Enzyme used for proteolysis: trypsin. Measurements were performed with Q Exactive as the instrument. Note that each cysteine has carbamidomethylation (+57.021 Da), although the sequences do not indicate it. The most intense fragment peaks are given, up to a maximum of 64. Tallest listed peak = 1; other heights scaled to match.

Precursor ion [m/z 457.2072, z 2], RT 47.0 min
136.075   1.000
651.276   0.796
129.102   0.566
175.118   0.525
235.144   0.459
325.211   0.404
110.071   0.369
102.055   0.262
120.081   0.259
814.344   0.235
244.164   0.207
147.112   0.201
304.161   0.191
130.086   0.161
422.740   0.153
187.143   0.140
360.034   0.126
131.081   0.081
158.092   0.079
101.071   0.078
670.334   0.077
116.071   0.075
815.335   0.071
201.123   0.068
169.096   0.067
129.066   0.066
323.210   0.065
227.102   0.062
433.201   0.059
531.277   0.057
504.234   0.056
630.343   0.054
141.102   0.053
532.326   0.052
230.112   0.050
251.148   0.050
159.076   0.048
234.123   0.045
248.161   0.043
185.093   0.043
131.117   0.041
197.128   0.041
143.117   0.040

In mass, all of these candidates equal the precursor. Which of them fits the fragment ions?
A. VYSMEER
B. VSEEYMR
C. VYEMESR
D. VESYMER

VYSMEER, labeled A. b and y ions with a match: 5 for A, 2 for B, 3 for C and 3 for D.

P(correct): 95%
Assigned peaks: 175.118 [y1]; 304.161 [y2]; 433.201 [y3]; 651.276 [y5]; 814.344 [y6]; 158.092 [y1-NH3]; 235.144 [a2]; 102.055 [imm. E]; 136.075 [imm. Y]